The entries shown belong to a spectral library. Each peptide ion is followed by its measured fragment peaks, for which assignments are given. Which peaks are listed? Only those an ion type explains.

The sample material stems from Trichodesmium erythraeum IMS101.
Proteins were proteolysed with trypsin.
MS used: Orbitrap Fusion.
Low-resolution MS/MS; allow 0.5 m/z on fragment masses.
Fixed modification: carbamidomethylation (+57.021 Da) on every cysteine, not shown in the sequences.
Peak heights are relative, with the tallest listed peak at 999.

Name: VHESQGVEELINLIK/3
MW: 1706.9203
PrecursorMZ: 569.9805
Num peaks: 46
147.1 200 y1
237.1 215 b2
260.2 179 y2
319.7 62 b6++
338.2 62 a3
355.2 77 y3-H2O
357.2 85 y6++
366.1 307 b3
367.2 60 b3 iso1
369.1 207 b7++
373.2 180 y3
453.2 159 b4
470.2 279 y4-NH3
471.3 94 y4-NH3 iso1
487.3 424 y4
488.3 87 y4 iso1
498.2 57 b9++
553.3 69 a5
563.2 83 b5-H2O
581.2 174 b5
583.3 132 y5-NH3
584.3 60 y5-NH3 iso1
600.4 606 y5
601.4 190 y5 iso1
610.2 168 a6
620.3 113 b6-H2O
621.2 182 b6-NH3
622.2 63 b6-NH3 iso1
638.3 999 b6
639.2 343 b6 iso1
713.4 336 y6
714.5 158 y6 iso1
719.3 65 b7-H2O
737.4 390 b7
738.3 146 b7 iso1
824.5 63 y7-H2O
825.5 65 y7-NH3
842.5 377 y7
843.5 158 y7 iso1
866.4 189 b8
867.4 109 b8 iso1
971.5 295 y8
972.5 224 y8 iso1
995.4 202 b9
996.4 91 b9 iso1
1108.5 59 b10
Reliability: 99%

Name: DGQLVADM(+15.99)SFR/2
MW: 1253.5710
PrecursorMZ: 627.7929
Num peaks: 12
173.0 240 b2
283.0 248 b3-H2O
301.1 911 b3
409.1 255 y3
414.2 320 b4
556.2 550 y4
557.3 152 y4 iso1
671.2 242 y5
742.2 999 y6
743.3 404 y6 iso1
841.4 915 y7
954.4 164 y8
Reliability: 99%

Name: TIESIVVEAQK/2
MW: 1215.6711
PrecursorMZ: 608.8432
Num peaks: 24
147.2 44 y1
187.2 999 a2
215.1 212 b2
257.1 55 y2-H2O
258.1 67 y2-NH3
275.1 75 y2
326.2 29 b3-H2O
344.1 62 b3
346.2 169 y3
413.2 95 b4-H2O
431.2 76 b4
457.2 39 y4-H2O
475.2 216 y4
556.3 31 y5-H2O
574.3 341 y5
575.3 59 y5 iso1
673.4 218 y6
674.3 108 y6 iso1
786.4 89 y7
787.4 35 y7 iso1
873.4 148 y8
874.5 59 y8 iso1
1002.5 259 y9
1003.5 108 y9 iso1
Reliability: 99%

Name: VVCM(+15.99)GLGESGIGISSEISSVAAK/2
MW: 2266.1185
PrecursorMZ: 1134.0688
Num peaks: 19
289.1 463 y3
359.1 620 b3
388.2 289 y4
475.2 286 y5
478.2 330 a4
506.3 276 b4
535.2 441 a5
545.2 234 y6-NH3 or b5-H2O
562.3 999 y6
675.3 387 y7
703.5 295 y15++
733.1 202 b7
881.4 205 y19++
921.3 219 a9
978.4 467 y10
1148.5 421 y12
1318.8 234 y14
1405.7 426 y15
1592.7 479 b16
Reliability: 99%

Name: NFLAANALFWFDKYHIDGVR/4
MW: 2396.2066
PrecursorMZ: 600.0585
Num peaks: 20
175.1 441 y1
234.1 999 a2
244.1 295 b2-H2O
262.1 389 b2
313.2 224 y3-H2O
331.1 543 y3
347.1 250 a3
357.2 216 b3-H2O
358.2 245 b3-NH3
428.2 288 b4-H2O or y4-H2O
429.2 408 b4-NH3 or y4-NH3
446.3 284 y4 or b4
559.1 498 y5
696.3 439 y6
697.4 254 y6 iso1
718.8 709 y11++
792.3 530 y12++
884.4 220 y14++
987.5 211 y8
1102.6 234 y9
Reliability: 99%